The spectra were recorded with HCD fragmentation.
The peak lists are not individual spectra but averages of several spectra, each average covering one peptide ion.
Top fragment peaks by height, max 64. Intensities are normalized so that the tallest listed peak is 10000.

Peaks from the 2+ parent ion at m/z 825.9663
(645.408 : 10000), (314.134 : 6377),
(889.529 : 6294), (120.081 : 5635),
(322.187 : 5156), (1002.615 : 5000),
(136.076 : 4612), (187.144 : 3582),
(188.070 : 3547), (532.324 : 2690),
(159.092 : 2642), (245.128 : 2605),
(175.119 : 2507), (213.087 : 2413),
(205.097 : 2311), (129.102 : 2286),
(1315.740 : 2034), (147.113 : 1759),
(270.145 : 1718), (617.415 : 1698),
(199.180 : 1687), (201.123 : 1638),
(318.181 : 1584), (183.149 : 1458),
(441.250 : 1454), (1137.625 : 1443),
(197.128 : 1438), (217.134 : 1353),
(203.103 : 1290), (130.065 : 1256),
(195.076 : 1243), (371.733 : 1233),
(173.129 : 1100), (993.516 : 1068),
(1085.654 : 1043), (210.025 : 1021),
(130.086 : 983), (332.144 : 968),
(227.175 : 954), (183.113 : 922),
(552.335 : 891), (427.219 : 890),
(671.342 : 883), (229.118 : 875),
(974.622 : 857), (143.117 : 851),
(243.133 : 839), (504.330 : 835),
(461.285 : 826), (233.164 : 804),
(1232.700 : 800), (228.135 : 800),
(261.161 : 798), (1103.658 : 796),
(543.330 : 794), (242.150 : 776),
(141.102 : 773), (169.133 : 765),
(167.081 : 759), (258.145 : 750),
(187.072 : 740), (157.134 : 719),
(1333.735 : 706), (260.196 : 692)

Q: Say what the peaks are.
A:
y1	205.097
y2	318.181
b3	322.187
b5	532.324
b6	645.408
b7²⁺	371.733
b8	889.529
b9	1002.615
b10	1103.658
b10²⁺	552.335
b11	1232.700
b10-H2O	1085.654
b10-H2O²⁺	543.330
b12-H2O	1315.740
a2	157.134
a5	504.330
a6	617.415
a9	974.622
int(II-CO)	199.180
int(PF-CO)	217.134
int(II)	227.175
int(FI-CO)	233.164
int(PF)	245.128
int(FI)	261.161
int(TET-H2O)	314.134
int(TET)	332.144
int(HPII)	461.285
imm F	120.081
imm W	159.092

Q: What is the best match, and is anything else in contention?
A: LAHPIIPFITETIW
Confidence: very strong

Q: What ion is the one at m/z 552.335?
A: That's b10²⁺ at m/z 552.335, in other words the first 10 residues (LAHPIIPFIT), charge 2+.

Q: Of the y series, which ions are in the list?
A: y1 and y2.

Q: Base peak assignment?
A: The peak at m/z 645.408 is b6: the first 6 residues (LAHPII), charge 1+.